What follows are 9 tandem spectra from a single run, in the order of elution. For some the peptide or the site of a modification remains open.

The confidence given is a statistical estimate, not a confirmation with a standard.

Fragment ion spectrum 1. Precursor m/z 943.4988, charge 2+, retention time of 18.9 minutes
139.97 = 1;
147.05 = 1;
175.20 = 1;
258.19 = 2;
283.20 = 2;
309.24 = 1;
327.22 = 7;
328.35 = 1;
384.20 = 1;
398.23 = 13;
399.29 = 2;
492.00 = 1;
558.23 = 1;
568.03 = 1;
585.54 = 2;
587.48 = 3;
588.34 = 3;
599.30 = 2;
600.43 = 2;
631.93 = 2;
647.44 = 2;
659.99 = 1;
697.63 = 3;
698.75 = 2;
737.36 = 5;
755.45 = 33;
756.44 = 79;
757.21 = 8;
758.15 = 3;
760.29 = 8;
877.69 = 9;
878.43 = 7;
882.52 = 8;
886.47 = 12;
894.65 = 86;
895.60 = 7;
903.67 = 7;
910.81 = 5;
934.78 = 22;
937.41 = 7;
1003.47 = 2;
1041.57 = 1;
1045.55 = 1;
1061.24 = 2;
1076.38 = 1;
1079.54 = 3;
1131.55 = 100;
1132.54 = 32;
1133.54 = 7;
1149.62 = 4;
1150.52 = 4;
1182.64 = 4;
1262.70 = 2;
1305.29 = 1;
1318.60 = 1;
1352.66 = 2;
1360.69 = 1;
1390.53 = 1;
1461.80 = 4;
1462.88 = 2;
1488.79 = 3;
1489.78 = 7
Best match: RTS(ph)PSKPSSAPALKPGPK (prob. 0.95)
Theoretical neutral mass: 1884.9823 Da
Measured neutral mass: 1884.983 Da
Peak annotations:
147.05 y1
398.23 y4
878.43 y9
1461.80 y15
737.36 b6
1079.54 b10
1488.79 b14
283.20 y3-H2O
327.22 b3-H3PO4
1262.70 b13-H3PO4
894.65 parent-H3PO4 2+
934.78 parent-H2O 2+
399.29 y4 M+1
1462.88 y15 M+1

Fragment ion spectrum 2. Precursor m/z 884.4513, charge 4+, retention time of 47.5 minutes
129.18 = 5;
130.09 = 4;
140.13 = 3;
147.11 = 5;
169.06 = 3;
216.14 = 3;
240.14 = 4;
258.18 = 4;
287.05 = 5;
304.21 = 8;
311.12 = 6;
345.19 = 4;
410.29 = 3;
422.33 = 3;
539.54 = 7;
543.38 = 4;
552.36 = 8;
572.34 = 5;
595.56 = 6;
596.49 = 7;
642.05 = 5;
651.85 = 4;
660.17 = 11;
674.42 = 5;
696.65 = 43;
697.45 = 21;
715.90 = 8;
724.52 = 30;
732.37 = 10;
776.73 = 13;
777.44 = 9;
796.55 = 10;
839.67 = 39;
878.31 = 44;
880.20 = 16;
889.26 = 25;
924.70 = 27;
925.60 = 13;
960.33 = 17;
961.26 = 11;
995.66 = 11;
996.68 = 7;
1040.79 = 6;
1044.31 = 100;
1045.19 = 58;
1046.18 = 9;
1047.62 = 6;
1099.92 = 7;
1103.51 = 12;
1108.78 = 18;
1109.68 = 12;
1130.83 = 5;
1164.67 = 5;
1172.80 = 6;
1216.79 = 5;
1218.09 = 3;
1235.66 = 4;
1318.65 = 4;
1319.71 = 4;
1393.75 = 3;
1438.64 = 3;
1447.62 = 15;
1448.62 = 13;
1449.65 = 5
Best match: FRPENQTTESQEPAAAVGGAVSAAMVKPHPTVQK picked at isotope +1 (prob. 0.98)
Theoretical neutral mass: 3532.7733 Da
Measured neutral mass: 3533.776 Da (M+1 peak)
Peak annotations:
147.11 y1
572.34 y5
1164.67 y10
1235.66 y11
1393.75 y13
839.67 y17 2+
889.26 y18 2+
924.70 y19 2+
960.33 y20 2+
995.66 y21 2+
1044.31 y22 2+
696.65 y22 3+
1108.78 y23 2+
1172.80 y24 2+
304.21 b2
1103.51 b9
552.36 b9 2+
1318.65 b11
660.17 b11 2+
1447.62 b12
724.52 b12 2+
258.18 y2-NH3
1319.71 b11 M+1
1448.62 b12 M+1

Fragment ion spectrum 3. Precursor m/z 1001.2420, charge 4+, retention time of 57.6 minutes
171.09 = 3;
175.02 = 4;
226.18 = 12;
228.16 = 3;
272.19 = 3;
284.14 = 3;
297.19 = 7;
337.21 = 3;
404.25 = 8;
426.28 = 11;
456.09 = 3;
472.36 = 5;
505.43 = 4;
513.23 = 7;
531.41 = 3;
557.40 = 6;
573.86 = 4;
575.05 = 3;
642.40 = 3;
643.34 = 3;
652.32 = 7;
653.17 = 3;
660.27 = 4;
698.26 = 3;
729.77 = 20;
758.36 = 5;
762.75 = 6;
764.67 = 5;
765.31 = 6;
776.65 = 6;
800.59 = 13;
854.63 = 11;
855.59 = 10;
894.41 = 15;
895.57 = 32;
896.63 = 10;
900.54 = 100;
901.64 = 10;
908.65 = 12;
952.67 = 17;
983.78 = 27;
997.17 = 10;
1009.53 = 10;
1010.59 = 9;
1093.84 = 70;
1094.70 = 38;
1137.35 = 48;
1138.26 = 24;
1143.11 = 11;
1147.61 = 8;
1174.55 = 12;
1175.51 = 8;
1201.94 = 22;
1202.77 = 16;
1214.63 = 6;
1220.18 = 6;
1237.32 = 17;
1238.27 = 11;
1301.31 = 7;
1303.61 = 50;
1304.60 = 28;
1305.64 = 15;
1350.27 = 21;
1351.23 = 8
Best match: TSASDLSRGEGLEPQAESPSVLGTPISTHSPPSQQPEAR picked at isotope +1 (prob. 0.60); TSASDLSRGEGLEPQAESPSVLGTPISTHSPPSQ(deam)QPEAR (prob. 0.10); TSASDLSRGEGLEPQAESPSVLGTPISTHSPPSQQ(deam)PEAR (prob. 0.10); TSASDLSRGEGLEPQ(deam)AESPSVLGTPISTHSPPSQQPEAR (prob. 0.05)
Measured neutral mass: 4000.939 Da (M+1 peak)
Peak annotations under the best match:
175.02 y1
472.36 y4
1009.53 y9
505.43 y9 2+
895.57 y17 2+
1093.84 y21 2+
729.77 y21 3+
1137.35 y22 2+
1201.94 y23 2+
1237.32 y24 2+
1301.31 y25 2+
900.54 y26 3+
1143.11 y33 3+
531.41 b11 2+
1174.55 b12
1303.61 b13
652.32 b13 2+
800.59 b16 2+
908.65 b18 2+
228.16 y2-H2O
171.09 b2-H2O
557.40 b6-H2O
894.41 y8-H2O or y26-H2O 3+
1175.51 b12 M+1
1304.60 b13 M+1

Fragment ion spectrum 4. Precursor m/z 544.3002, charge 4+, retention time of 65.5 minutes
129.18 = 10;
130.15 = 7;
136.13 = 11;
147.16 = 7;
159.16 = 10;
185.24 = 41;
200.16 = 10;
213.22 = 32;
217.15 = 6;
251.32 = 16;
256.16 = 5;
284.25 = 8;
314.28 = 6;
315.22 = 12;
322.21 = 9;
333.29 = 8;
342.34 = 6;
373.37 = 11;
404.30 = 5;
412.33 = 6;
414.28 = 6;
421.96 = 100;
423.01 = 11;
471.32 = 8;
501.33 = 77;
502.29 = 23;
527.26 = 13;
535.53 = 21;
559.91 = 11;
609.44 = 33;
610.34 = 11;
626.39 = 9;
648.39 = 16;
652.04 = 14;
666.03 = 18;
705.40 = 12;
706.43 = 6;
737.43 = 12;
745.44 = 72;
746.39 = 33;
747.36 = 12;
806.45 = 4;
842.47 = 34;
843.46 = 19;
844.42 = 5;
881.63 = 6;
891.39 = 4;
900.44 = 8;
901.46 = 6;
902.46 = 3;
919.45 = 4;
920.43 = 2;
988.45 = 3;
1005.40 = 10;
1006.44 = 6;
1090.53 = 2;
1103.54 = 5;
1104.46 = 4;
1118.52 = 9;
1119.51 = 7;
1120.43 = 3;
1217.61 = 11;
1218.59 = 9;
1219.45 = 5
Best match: VLAQDVYAKDNLPPFPASVK picked at isotope +2 (prob. 0.99)
Theoretical neutral mass: 2171.1627 Da
Measured neutral mass: 2173.172 Da (M+2 peak)
Peak annotations:
147.16 y1
333.29 y3
404.30 y4
501.33 y5
251.32 y5 2+
648.39 y6
745.44 y7
373.37 y7 2+
842.47 y8
421.96 y8 2+
535.53 y10 2+
213.22 b2
284.25 b3
412.33 b4
527.26 b5
626.39 b6
988.45 b9
1103.54 b10
1217.61 b11
609.44 b11 2+
666.03 b12 2+
129.18 y1-H2O
315.22 y3-H2O
705.40 b13-H2O 2+
185.24 a2
256.16 a3
136.13 immonium Y
502.29 y5 M+1
746.39 y7 M+1
1104.46 b10 M+1
1218.59 b11 M+1

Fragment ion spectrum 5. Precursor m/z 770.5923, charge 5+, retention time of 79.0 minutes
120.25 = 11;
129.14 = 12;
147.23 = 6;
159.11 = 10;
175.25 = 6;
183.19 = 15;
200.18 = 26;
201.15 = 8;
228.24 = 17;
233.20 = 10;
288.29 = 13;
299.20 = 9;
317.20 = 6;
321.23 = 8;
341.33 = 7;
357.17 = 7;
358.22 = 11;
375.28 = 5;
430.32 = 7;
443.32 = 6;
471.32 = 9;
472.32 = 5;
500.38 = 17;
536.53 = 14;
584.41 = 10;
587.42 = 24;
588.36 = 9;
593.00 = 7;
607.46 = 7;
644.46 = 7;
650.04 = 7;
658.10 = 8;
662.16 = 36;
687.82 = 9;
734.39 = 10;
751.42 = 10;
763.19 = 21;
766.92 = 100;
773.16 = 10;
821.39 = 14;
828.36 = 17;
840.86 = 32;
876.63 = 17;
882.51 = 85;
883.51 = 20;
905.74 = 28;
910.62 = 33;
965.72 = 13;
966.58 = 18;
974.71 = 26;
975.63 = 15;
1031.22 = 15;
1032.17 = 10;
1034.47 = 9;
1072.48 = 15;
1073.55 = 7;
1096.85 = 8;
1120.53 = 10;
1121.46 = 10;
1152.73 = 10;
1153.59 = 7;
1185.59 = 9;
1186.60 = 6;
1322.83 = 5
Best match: QVFLATWKDIPNENELQFQIKECHLNADTVSSK picked at isotope +3 (prob. 0.98)
Theoretical neutral mass: 3844.9094 Da
Measured neutral mass: 3847.925 Da (M+3 peak)
Peak annotations:
147.23 y1
321.23 y3
821.39 y8
773.16 y14 2+
910.62 y16 2+
607.46 y16 3+
1031.22 y18 2+
687.82 y18 3+
1152.73 y20 2+
1322.83 y23 2+
882.51 y23 3+
1096.85 y28 3+
1120.53 y29 3+
228.24 b2
375.28 b3
129.14 y1-H2O
357.17 b3-H2O
358.22 b3-NH3
471.32 b4-NH3
200.18 a2
536.53 y10 2+ or b9-H2O 2+
965.72 y17-H2O 2+ or b24-H2O 3+
974.71 b8 or y17 2+
120.25 immonium F
159.11 immonium W

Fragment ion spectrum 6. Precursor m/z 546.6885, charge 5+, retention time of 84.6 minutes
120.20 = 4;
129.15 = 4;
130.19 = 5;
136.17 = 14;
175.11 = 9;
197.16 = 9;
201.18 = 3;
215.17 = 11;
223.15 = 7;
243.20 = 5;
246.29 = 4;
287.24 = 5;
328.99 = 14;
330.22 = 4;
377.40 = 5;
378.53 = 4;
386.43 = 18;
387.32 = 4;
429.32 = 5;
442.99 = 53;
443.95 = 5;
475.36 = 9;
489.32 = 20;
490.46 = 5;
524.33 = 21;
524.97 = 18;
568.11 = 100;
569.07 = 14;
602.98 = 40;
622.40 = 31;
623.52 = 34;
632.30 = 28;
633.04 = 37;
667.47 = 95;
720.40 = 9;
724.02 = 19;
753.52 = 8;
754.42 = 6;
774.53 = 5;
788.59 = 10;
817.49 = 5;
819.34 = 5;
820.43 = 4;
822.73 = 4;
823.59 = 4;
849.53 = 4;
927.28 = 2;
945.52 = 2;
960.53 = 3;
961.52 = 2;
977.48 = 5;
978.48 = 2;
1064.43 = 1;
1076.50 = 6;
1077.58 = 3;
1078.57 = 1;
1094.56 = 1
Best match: ELSQRDEHVQELESYIDRLLVR picked at isotope +2 (prob. 0.99)
Theoretical neutral mass: 2726.3988 Da
Measured neutral mass: 2728.406 Da (M+2 peak)
Peak annotations:
175.11 y1
328.99 y5 2+
386.43 y6 2+
442.99 y7 2+
524.33 y8 2+
568.11 y9 2+
632.30 y10 2+
817.49 y13 2+
243.20 b2
1094.56 b9
977.48 b8-H2O
1076.50 b9-H2O
724.02 b12-H2O 2+
788.59 b13-H2O 2+
215.17 a2
489.32 b12 3+ or b8-H2O 2+
667.47 b11-H2O 2+ or y16 3+
136.17 immonium Y

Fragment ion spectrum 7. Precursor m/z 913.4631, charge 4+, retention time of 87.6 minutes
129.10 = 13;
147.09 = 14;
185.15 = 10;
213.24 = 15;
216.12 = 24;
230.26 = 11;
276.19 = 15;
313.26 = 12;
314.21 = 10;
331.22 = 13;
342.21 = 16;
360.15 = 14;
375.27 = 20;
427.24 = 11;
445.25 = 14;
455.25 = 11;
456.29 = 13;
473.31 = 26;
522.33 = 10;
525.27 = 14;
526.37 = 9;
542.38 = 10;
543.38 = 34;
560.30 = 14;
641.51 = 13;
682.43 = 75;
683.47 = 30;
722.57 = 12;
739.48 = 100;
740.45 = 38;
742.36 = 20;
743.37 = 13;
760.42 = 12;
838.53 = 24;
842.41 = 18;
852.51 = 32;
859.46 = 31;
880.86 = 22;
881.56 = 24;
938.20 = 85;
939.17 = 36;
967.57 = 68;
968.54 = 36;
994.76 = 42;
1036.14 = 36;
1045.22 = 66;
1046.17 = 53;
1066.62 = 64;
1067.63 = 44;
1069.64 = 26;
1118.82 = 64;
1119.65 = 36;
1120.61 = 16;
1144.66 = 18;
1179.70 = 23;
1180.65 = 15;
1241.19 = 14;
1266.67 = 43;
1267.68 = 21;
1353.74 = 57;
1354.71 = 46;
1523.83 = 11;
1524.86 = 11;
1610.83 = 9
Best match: IVTQTPQSPSQNMFTINSETGDIVTVAAGLDREK picked at isotope +3 (prob. 0.90)
Theoretical neutral mass: 3646.8149 Da
Measured neutral mass: 3649.823 Da (M+3 peak)
Peak annotations:
147.09 y1
276.19 y2
859.46 y8
722.57 y14 2+
880.86 y17 2+
938.20 y18 2+
994.76 y19 2+
1045.22 y20 2+
1118.82 y21 2+
1241.19 y23 2+
1069.64 y30 3+
213.24 b2
543.38 b5
641.51 b12 2+
129.10 y1-H2O
842.41 y8-NH3
525.27 b5-H2O
838.53 b8-NH3
185.15 a2
1036.14 y29 3+ or y20-H2O 2+

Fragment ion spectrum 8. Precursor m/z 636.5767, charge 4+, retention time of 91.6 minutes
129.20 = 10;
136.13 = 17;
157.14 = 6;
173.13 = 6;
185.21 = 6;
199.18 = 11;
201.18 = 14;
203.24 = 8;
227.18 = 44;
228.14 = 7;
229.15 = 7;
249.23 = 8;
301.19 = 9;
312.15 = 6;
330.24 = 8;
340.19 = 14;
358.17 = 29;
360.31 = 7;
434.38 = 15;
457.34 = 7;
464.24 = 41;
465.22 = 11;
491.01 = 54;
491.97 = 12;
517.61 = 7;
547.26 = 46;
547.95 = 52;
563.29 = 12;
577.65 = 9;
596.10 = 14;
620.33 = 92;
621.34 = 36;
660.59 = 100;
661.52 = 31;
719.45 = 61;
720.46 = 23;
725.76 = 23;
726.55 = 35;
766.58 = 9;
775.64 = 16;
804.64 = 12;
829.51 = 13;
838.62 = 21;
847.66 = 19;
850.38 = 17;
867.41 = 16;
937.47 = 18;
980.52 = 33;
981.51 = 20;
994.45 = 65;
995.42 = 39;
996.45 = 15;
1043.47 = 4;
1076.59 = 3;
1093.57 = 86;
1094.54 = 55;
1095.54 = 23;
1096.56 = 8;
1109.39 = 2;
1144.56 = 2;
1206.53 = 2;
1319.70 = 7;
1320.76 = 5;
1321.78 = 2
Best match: THLRDMIILPEMVGSMVGVYN(-nh3)GK (prob. 0.70)
Measured neutral mass: 2542.278 Da
Peak annotations:
301.19 y3
464.24 y4
563.29 y5
620.33 y6
719.45 y7
360.31 y7 2+
850.38 y8
937.47 y9
994.45 y10
1093.57 y11
547.26 y11 2+
312.15 b5 2+
867.41 b7
434.38 b7 2+
980.52 b8
491.01 b8 2+
596.10 b10 2+
1319.70 b11
660.59 b11 2+
775.64 b13 2+
517.61 b13 3+
847.66 b15 2+
129.20 y1-H2O
766.58 b13-H2O 2+
838.62 b15-H2O 2+
136.13 immonium Y
465.22 y4 M+1
621.34 y6 M+1
720.46 y7 M+1
981.51 b8 M+1
995.42 y10 M+1
1094.54 y11 M+1
1320.76 b11 M+1

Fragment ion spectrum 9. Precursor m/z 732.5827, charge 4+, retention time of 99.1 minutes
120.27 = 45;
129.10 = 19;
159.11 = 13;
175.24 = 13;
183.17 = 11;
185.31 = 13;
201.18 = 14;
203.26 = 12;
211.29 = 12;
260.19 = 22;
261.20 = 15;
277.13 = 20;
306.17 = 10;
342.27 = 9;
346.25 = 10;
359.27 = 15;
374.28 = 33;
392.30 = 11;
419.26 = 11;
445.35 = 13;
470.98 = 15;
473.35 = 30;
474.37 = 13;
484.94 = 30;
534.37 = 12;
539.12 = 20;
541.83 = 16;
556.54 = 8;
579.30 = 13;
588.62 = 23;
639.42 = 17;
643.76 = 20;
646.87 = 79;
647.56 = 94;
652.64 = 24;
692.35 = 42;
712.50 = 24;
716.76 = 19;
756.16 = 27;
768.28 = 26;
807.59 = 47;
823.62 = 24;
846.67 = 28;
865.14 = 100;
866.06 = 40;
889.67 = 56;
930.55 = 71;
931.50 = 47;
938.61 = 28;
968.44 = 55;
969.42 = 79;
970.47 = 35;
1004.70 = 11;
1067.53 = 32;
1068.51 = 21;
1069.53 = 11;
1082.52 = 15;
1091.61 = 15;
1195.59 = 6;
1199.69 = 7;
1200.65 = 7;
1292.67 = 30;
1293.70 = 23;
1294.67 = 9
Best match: DGKDYIFEVMDCSMPLIGEHQVEDR picked at isotope +1 (prob. 0.99)
Theoretical neutral mass: 2925.2983 Da
Measured neutral mass: 2926.302 Da (M+1 peak)
Peak annotations:
175.24 y1
419.26 y3
392.30 y6 2+
969.42 y8
1082.52 y9
541.83 y9 2+
1195.59 y10
1292.67 y11
646.87 y11 2+
712.50 y12 2+
756.16 y13 2+
807.59 y14 2+
865.14 y15 2+
930.55 y16 2+
579.30 b5
692.35 b6
968.44 b8
484.94 b8 2+
1067.53 b9
534.37 b9 2+
120.27 immonium F
970.47 y8 M+1
1068.51 b9 M+1
1293.70 y11 M+1

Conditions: Organism of origin: Mus musculus. Digestion was done with trypsin. Note that the data were acquired on Orbitrap Fusion with HCD fragmentation. MS2 resolution: low (0.5 m/z tolerance).